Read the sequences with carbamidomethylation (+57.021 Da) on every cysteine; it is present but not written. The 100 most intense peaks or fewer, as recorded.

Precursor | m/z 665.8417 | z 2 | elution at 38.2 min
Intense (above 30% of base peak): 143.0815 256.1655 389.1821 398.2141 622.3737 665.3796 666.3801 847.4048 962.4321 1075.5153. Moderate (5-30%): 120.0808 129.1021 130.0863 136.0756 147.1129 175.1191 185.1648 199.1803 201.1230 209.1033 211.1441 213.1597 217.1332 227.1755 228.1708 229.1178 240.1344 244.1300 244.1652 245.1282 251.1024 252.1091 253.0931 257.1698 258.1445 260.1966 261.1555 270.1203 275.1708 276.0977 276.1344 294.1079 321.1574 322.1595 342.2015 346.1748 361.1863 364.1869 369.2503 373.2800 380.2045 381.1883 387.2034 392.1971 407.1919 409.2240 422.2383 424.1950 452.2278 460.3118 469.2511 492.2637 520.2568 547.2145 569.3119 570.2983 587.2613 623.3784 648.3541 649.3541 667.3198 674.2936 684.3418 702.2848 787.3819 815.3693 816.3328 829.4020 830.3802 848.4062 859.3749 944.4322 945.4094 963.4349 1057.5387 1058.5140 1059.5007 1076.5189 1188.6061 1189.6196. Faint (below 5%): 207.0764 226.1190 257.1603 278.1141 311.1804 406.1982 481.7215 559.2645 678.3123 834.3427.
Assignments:
* 147.1129 = y1 +K
* 261.1555 = y2 +N
* 398.2141 = y3 +H
* 469.2511 = y4 +A
* 570.2983 = y5 +T
* 684.3418 = y6 +N
* 847.4048 = y7 +Y
* 962.4321 = y8 +D
* 481.7215 = y8²⁺
* 1075.5153 = y9 +L
* 1188.6061 = y10 +I
* 143.0815 = b1 +(carb)-V
* 256.1655 = b2 +I
* 369.2503 = b3 +L
* 129.1021 = y1-H2O
* 130.0863 = y1-NH3
* 244.1300 = y2-NH3
* 380.2045 = y3-H2O
* 381.1883 = y3-NH3
* 452.2278 = y4-NH3
* 829.4020 = y7-H2O
* 830.3802 = y7-NH3
* 945.4094 = y8-NH3
* 228.1708 = a2
* 199.1803 = internal IL-CO
* 201.1230 = internal LD-CO
* 209.1033 = internal AH
* 227.1755 = internal IL
* 229.1178 = internal LD
* 252.1091 = internal HN
* 278.1141 = internal YN
* 342.2015 = internal ILD
* 424.1950 = internal NTAH
* 136.0756 = imm. Y
* 257.1698 = b2 iso1
* 848.4062 = y7 iso1
* 963.4349 = y8 iso1
* 1076.5189 = y9 iso1
* 1189.6196 = y10 iso1
Possible peptides: {"(carb)-VILDYNTAHNK": "99%"}
Chemical formula: C58H91N17O19; Calculated mass: 1329.6677 Da; Precursor mass error: +0.9 ppm; Bonds covered: 10 of 10; Protein match: E3 ubiquitin/ISG15 ligase TRIM25 (TRIM25, Q14258); Residues: 459-469; Residues the ladder does not order: none

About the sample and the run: The biological material was derived from Homo sapiens. Recorded for this sample: clinical group: histologically normal; time: adult; material: monocytes; extract: basic reversed-phase peptide fractionation; method: basic reversed-phase fractionation, LTQ Orbitrap Elite; fraction: 09. Proteolysis was carried out with trypsin. Method used for fragmentation: HCD.